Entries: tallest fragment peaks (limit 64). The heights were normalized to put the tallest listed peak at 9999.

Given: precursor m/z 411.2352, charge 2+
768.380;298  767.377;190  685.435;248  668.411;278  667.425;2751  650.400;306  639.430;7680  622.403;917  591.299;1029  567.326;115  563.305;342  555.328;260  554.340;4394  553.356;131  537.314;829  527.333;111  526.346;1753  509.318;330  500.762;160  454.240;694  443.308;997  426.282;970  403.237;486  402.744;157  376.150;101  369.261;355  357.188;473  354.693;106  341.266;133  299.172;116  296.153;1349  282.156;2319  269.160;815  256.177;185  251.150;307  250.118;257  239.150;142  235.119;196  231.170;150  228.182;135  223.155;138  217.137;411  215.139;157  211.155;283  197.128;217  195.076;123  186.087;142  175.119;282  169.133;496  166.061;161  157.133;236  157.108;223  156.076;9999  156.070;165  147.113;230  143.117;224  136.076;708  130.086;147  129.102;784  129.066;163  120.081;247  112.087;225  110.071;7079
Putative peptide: unknown
Neutral mass: 820.456 Da

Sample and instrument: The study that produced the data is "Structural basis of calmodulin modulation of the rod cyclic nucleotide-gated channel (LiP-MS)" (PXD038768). The sample was taken from Bos taurus. The sample: material: rod outer segment membranes. Digestion: trypsin. Instrument: Orbitrap Exploris 480, HCD.